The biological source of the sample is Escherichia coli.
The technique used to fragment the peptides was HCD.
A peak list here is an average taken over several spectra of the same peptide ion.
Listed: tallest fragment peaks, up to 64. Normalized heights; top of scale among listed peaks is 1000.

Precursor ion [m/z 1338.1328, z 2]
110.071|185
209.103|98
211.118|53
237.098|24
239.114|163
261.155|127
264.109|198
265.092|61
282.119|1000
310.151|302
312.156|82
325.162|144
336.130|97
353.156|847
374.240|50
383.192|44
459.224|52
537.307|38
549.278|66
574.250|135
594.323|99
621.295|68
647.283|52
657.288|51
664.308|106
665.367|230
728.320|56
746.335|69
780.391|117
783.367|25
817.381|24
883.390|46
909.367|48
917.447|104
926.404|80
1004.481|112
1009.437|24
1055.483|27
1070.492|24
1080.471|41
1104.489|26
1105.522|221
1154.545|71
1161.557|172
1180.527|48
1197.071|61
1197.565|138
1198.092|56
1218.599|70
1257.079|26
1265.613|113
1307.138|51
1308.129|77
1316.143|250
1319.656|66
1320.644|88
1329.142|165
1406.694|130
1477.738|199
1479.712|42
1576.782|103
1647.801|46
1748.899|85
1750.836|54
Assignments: 110.071 = immonium H, 211.118 = a2, 239.114 = b2, 261.155 = y2, 310.151 = b3, 312.156 = int. PVD, 374.240 = y3, 383.192 = int. APVD, 459.224 = int. PVDF, 537.307 = y4, 594.323 = y5, 621.295 = b6, 665.367 = y6, 780.391 = y7, 909.367 = b8-H2O, 917.447 = y8, 1004.481 = y9, 1105.522 = y10, 1180.527 = b11-H2O, 1218.599 = y11, 1319.656 = y12, 1320.644 = y12 M+1, 1329.142 = precursor-H2O^2, 1406.694 = y13, 1477.738 = y14, 1576.782 = y15, 1647.801 = y16, 1748.899 = y17
Matches:
1. THAPVDFD(co2)TAVASTITSHDAGYINK (prob. 99%)
Modified residues: carboxylation on D8; Share of listed intensity explained: 41%; Species: Escherichia coli; Residues the ladder does not order: T1-H2, P4-D6, F7-D8, N24-K25